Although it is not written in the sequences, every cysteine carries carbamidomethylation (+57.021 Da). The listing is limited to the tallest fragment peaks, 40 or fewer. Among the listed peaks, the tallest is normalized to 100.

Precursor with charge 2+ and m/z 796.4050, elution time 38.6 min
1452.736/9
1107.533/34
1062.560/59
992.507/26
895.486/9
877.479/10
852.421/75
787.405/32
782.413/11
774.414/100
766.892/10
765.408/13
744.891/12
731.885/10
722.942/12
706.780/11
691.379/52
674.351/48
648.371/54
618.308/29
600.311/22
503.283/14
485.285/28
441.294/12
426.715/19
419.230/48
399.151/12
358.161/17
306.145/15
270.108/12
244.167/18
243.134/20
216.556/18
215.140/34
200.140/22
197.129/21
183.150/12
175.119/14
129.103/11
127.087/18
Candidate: IEDATPIPHDGTTPK, 99%
PTMs: none
Formula: C69H110N18O25
Precursor mass error: +4.1 ppm
Cleavages seen: 7 of 14
Taxon: Methanococcus maripaludis
Fragment assignments: y8 = 852.421; y10 = 1062.560; a2 = 215.140; prec-H2O++ = 787.405; y6 = 618.308; b2 = 243.134; y8++ = 426.715; y2 = 244.167; b3 = 358.161; y5 = 503.283; y1-H2O = 129.103

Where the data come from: Sample from Methanococcus maripaludis. Conditions of this sample: strain: JJ (DSM 2067); genome: CP026606; material: cells; medium: McSe medium. Enzymatic digestion was performed using trypsin. Precursors were fragmented using HCD; instrument: Q Exactive.